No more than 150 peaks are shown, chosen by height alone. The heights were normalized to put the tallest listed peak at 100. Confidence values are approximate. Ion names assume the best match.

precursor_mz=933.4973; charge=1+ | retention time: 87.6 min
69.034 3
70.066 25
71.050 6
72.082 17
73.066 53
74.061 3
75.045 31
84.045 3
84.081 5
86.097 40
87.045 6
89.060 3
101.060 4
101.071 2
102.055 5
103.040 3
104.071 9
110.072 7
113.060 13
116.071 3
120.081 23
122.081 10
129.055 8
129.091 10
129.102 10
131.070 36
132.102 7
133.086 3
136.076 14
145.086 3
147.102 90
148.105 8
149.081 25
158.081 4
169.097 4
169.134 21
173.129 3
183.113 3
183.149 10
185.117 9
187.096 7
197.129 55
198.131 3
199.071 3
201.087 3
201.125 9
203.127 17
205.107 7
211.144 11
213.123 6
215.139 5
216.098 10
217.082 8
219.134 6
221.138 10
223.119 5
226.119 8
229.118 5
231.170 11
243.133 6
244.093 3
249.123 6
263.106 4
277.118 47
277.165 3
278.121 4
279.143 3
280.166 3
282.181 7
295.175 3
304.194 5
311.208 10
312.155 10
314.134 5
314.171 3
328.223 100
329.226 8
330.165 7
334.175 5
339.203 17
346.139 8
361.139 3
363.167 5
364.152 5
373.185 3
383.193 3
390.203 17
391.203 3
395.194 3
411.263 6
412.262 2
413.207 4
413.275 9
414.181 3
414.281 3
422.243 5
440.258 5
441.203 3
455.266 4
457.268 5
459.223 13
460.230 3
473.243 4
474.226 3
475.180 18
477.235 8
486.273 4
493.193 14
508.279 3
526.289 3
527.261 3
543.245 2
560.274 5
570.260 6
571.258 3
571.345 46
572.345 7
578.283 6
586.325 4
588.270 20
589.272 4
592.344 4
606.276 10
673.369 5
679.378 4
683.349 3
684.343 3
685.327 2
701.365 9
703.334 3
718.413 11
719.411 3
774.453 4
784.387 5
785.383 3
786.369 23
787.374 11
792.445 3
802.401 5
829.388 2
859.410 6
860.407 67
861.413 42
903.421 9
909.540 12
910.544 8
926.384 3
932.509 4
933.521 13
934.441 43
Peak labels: y1 at 132.102 | y2 at 231.170 | y3 at 328.223 | y4 at 457.268 | b2 at 277.118 | b3 at 390.203 | b4 at 477.235 | b5 at 606.276 | b6 at 703.334 | b7 at 802.401 | y5-H2O at 526.289 | b4-H2O at 459.223 | b5-H2O at 588.270 | b7-H2O at 784.387 | a2 at 249.123 | a5 at 578.283 | internal EIS-H2O at 312.155 | internal SEP at 314.134 | internal EIS at 330.165 | immonium P at 70.066 | immonium V at 72.082 | immonium E-H2O at 84.045 | immonium L/I at 86.097 | immonium E at 102.055 | immonium F at 120.081 | b2 13C at 278.121 | y3 13C at 329.226 | b3 13C at 391.203 | b4-H2O 13C at 460.230 | b5-H2O 13C at 589.272 | b7-H2O 13C at 785.383
Interpretation: FEISEPVI
Probability: 0.99
Formula: C44H68N8O14; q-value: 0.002; Organism: Homo sapiens; Observed mass: 932.490 Da; Residues the ladder does not order: F1-E2

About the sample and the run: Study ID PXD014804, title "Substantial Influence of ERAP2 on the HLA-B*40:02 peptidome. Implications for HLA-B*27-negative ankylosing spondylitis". The sample comes from Homo sapiens. The study asks how the aminopeptidase ERAP2 shapes the peptide repertoire presented by HLA-B*40:02, an MHC class I allele linked to ankylosing spondylitis. HLA-B*40:02-bound peptides from wild-type and CRISPR ERAP2-knockout C1R-B*40:02 transfectant cells were compared by label-free quantitative LC-MS/MS, with three independent preparations per cell line. Recorded for this sample: strain: HMy2.C1R transfected with HLA-B*40:02; material: B lymphoblastoid cells; extract: HLA class I-bound peptides (W6/32 immunoaffinity, acid elution). Digestion: none; peptides measured without protease treatment. The instrument was Q Exactive, and the fragmentation method was HCD.